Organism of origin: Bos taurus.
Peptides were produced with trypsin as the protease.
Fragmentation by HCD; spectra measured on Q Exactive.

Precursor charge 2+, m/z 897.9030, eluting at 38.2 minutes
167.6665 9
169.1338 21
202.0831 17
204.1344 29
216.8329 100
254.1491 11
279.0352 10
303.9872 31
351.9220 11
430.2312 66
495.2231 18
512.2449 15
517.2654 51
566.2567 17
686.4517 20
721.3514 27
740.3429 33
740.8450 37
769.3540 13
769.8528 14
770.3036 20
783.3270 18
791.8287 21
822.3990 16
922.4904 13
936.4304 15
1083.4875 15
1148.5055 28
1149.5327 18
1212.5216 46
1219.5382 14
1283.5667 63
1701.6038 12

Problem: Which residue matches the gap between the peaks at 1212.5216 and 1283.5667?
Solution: For a gap of 71.0451, the match is alanine (A), with residue mass 71.0371.

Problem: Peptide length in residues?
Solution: Length: 18 residues.

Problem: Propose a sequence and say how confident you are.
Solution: NSGGPVAEM(+15.99)NTGFSPEGK
Est. probability: 0.99
Competing matches: none

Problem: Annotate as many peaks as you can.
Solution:
- y4, 430.23
- y12, 1283.57
- y5, 517.27
- y11, 1212.52
- y14^2 13C, 740.85
- y14^2, 740.34
- y2, 204.13
- y7, 721.35
- b6-NH3, 495.22
- b7-NH3, 566.26
- b2, 202.08
- y8, 822.40
- y10, 1083.49
- b6, 512.24
- y9, 936.43
- int. GPV, 254.15

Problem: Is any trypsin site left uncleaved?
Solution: It has none.

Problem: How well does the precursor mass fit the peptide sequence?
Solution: +1.3 ppm, based on a calculated m/z of 897.9018.